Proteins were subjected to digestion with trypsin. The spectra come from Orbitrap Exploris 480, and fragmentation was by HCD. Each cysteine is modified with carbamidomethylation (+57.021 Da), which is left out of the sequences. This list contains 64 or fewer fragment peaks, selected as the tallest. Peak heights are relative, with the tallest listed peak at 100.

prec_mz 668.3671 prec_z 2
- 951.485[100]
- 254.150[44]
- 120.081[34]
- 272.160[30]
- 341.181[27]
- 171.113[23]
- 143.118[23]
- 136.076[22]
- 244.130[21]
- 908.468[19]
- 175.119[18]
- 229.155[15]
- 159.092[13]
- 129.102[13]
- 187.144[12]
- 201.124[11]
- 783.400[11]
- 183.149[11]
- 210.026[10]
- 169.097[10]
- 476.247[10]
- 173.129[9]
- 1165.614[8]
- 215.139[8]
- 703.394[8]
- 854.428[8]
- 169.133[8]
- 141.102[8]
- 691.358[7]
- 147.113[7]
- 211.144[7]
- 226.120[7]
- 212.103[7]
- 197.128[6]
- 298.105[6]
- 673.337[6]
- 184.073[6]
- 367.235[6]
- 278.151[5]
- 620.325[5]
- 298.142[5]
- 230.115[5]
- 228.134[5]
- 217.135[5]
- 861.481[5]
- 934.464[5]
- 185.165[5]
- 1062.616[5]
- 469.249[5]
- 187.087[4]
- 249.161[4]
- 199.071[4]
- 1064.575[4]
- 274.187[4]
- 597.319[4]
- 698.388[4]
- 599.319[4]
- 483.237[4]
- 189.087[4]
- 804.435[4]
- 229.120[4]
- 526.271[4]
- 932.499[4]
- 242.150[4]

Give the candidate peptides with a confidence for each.
1) AVTIPAWQFFR	confident

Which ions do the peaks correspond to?
120.081 imm(F)
141.102 int PA-CO
143.118 a2
159.092 imm(W)
169.097 int PA
171.113 b2
173.129 int VT-CO
175.119 y1
183.149 int IP-CO
187.144 int TI-CO
197.128 int TI-H2O
201.124 int VT
211.144 int IP
215.139 int TI
254.150 b3-H2O
272.160 b3
367.235 b4-H2O
469.249 y3
476.247 y7++
483.237 int PAWQ
597.319 y4
783.400 y5
854.428 y6
934.464 y7-NH3
951.485 y7
1064.575 y8
1165.614 y9